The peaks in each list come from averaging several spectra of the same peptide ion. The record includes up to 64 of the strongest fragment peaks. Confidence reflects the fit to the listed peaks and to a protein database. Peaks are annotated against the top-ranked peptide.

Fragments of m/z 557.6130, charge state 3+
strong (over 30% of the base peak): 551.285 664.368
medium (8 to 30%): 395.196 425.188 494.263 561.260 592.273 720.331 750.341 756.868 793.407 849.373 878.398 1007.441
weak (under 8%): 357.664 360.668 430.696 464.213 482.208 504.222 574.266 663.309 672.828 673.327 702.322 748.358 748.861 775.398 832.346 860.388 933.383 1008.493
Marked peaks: y3 at 395.196, b9-H2O 2+ at 430.696, b5 at 464.213, y4 at 494.263, b10 2+ at 504.222, y5 at 551.285, b6-H2O at 574.266, b6 at 592.273, b7 at 663.309, y6 at 664.368, y12 2+ at 672.828, y12 2+ 13C at 673.327, b14 2+ at 720.331, y14-NH3 2+ at 748.358, y14-NH3 2+ 13C at 748.861, b8 at 750.341, y14 2+ at 756.868, y7-H2O at 775.398, y7 at 793.407, b9-H2O at 860.388, b9 at 878.398, b10 at 1007.441, y9 at 1008.493
Match: SAPAHQASQEIGVYGR
Assignment confidence: confident
Modifications: none
Cleavages seen: 12 of 15

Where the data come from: Species of origin: Zea mays. Which fragmentation method? CID.